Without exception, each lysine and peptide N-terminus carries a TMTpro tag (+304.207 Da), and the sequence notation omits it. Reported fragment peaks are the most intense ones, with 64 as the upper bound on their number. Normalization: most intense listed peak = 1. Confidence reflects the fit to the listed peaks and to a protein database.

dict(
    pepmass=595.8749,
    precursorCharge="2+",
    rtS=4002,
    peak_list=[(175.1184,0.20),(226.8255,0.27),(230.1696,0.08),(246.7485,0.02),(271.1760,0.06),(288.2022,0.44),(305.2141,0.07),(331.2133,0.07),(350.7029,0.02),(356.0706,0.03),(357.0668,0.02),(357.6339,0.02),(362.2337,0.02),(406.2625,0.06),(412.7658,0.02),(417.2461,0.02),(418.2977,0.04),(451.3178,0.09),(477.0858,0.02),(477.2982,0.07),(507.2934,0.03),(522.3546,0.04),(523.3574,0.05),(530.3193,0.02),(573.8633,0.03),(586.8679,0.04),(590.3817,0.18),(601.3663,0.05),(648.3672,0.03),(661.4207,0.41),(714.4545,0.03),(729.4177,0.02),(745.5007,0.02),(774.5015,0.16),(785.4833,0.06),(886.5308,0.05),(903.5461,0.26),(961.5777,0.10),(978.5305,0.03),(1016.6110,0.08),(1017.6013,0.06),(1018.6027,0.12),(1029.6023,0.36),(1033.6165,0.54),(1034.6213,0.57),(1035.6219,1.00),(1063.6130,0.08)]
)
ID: TALAIELR
P(correct): 99%
PTMs: only the fixed ones; Molecular formula: C47[13C]7H96N12[15N]2O15; Monoisotopic mass: 1189.7355 Da; Intensity explained: 35%; Observed mass: 1189.735 Da; Order not shown by the fragments: none
Peaks accounted for: 288.20 y2, 661.42 b4, 903.55 b6, 175.12 y1, 590.38 b3, 774.50 b5, 477.30 b2, 305.21 tag ion, 271.18 y2-NH3, 785.48 y7, 406.26 b1, 601.37 y5, 586.87 precursor-H2O^2+, 714.45 y6, 417.25 y3

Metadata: Proteolysis was carried out with trypsin. The experiment used Orbitrap Fusion Lumos as its mass spectrometer.